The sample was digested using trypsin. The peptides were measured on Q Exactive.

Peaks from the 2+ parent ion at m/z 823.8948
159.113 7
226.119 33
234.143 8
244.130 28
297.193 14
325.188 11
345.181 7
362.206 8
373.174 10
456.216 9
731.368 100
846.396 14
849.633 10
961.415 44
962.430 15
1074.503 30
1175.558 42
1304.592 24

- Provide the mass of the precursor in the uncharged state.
  1645.775 Da, where the mass equals 2 times (m/z − 1.00728).

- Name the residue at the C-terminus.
  K (lysine).

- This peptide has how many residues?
  Peptide length = 16 residues.

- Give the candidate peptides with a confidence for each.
  VGSVETLDDPNSAQSK (0.99)

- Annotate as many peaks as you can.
  226.119: b3-H2O
234.143: y2
244.130: b3
325.188: b4-H2O
345.181: y3-NH3
362.206: y3
373.174: internal GSVE
731.368: y7
846.396: y8
961.415: y9
1074.503: y10
1175.558: y11
1304.592: y12

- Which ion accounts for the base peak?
  m/z 731.368 corresponds to y7, i.e. the last 7 residues (PNSAQSK), charge 1+.

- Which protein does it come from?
  L domain-like protein (THAPS_263081, B5YMD2, Thalassiosira pseudonana), residues 49 to 64.